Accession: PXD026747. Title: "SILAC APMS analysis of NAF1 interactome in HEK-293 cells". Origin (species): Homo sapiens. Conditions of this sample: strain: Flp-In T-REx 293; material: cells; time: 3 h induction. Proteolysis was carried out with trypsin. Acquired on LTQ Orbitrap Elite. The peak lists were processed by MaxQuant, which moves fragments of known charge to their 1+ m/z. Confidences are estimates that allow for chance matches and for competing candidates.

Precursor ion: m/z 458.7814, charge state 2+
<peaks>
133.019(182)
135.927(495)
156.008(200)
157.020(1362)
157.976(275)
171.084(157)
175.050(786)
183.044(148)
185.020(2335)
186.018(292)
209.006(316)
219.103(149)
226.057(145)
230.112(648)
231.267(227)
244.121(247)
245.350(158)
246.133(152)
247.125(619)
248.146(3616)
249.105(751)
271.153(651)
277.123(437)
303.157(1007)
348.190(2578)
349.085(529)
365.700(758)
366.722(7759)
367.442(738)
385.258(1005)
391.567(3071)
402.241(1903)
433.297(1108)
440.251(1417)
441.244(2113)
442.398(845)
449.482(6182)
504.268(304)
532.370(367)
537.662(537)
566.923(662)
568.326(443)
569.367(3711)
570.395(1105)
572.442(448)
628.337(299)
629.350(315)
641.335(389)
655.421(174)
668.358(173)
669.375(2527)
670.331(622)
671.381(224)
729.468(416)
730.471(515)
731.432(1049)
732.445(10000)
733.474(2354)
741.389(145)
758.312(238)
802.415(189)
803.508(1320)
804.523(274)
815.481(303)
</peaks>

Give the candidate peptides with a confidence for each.
1. LAYIAHPK[Label:2H(4)] (98%)

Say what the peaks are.
348.190: b3 | 366.722: y6++ | 385.258: y3 | 402.241: y7++ | 569.367: y5 | 669.375: b6 | 732.445: y6